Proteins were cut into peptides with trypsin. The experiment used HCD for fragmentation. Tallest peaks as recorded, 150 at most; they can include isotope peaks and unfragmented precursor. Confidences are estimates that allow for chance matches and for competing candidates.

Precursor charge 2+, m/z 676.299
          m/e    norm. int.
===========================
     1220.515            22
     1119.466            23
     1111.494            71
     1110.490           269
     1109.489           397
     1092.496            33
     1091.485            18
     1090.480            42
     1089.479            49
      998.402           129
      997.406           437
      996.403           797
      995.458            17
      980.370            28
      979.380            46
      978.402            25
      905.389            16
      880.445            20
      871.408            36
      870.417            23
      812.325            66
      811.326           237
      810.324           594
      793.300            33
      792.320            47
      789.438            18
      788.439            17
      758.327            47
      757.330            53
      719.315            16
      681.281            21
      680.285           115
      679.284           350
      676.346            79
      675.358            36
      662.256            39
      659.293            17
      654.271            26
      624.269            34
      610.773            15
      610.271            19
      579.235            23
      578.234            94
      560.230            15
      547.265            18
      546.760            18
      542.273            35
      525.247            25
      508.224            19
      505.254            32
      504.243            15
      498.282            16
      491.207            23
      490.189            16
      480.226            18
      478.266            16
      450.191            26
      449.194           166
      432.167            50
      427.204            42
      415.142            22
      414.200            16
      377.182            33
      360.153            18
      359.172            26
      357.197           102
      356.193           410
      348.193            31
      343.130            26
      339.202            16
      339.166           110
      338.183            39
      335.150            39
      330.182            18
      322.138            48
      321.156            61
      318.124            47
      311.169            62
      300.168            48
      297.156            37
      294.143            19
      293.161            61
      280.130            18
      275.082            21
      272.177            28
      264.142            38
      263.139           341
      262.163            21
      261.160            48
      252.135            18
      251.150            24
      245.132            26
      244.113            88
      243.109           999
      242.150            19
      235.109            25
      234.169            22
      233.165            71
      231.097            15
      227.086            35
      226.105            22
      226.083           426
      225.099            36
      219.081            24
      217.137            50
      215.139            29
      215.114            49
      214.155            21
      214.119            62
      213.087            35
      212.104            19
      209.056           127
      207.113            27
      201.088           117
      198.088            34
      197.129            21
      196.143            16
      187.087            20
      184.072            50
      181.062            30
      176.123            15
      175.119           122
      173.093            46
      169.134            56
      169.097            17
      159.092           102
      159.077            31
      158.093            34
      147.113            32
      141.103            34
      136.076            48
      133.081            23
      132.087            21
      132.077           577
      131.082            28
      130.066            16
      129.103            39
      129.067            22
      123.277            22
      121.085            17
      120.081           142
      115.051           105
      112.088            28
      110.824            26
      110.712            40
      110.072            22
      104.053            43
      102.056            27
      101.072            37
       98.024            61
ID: NQLWMTENC[Carbamidomethyl]R
P(correct): 0.99
PTMs: carbamidomethylation on C9
Theoretical neutral mass: 1350.5809 Da
Explained intensity: 64%
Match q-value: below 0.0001
Neutral mass: 1350.583 Da
Order not fixed by the main ion series: N1-Q2
Marked peaks: 175.119 [y1] | 335.150 [y2] | 449.194 [y3] | 578.234 [y4] | 679.284 [y5] | 810.324 [y6] | 996.403 [y7] | 1109.489 [y8] | 243.109 [b2] | 356.193 [b3] | 542.273 [b4] | 158.093 [y1-NH3] | 318.124 [y2-NH3] | 432.167 [y3-NH3] | 560.230 [y4-H2O] | 662.256 [y5-NH3] | 792.320 [y6-H2O] | 793.300 [y6-NH3] | 978.402 [y7-H2O] | 979.380 [y7-NH3] | 490.189 [y7-NH3^2] | 1220.515 [y9-NH3] | 610.271 [y9-H2O^2] | 225.099 [b2-H2O] | 226.083 [b2-NH3] | 338.183 [b3-H2O] | 339.166 [b3-NH3] | 525.247 [b4-NH3] | 757.330 [b6-NH3] | 215.114 [a2] | 213.087 [int TE-H2O] | 214.155 [int QL-CO] | 231.097 [int TE] | 242.150 [int QL] | 272.177 [int LW-CO] | 275.082 [int NC[Carbamidomethyl]] | 300.168 [int LW] | 101.072 [imm. Q] | 102.056 [imm. E] | 104.053 [imm. M] | 112.088 [imm. R-NH3] | 159.092 [imm. W] | 176.123 [y1+i] | 227.086 [b2-NH3+i] | 244.113 [b2+i] | 357.197 [b3+i] | 579.235 [y4+i] | 610.773 [y9-H2O^2+i] | 680.285 [y5+i] | 758.327 [b6-NH3+i] | 811.326 [y6+i] | 812.325 [y6+2i] | 997.406 [y7+i] | 998.402 [y7+2i] | 1110.490 [y8+i] | 1111.494 [y8+2i]